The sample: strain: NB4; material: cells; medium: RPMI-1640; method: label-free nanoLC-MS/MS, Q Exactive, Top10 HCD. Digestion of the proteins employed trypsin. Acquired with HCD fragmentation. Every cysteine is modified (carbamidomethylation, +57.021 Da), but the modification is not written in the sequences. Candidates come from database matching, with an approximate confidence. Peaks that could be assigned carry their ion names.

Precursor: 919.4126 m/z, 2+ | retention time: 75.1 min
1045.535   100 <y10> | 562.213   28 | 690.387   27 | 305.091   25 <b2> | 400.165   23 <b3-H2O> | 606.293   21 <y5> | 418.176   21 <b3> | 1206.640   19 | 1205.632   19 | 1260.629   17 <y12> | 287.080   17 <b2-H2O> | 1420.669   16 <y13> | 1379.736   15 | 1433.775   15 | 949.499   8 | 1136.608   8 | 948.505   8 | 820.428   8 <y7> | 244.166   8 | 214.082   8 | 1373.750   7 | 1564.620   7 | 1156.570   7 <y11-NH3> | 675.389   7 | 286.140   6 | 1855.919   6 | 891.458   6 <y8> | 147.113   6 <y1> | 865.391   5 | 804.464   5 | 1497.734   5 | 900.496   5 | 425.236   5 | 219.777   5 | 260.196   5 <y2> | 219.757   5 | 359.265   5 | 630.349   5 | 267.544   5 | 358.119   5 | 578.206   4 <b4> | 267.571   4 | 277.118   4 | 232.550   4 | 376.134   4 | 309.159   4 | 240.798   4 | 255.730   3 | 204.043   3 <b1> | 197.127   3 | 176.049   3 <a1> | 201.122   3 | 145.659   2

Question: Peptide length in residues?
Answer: It contains 16 residues.

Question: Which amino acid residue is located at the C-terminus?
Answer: Lysine [K].

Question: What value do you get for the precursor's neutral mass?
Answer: The expression (m/z − 1.00728) × 2 evaluates to 1836.811 Da.

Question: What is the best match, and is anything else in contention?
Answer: [+43.0058]-CTLCSQPGATIGCEIK - 0.99

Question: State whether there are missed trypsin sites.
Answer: There are none.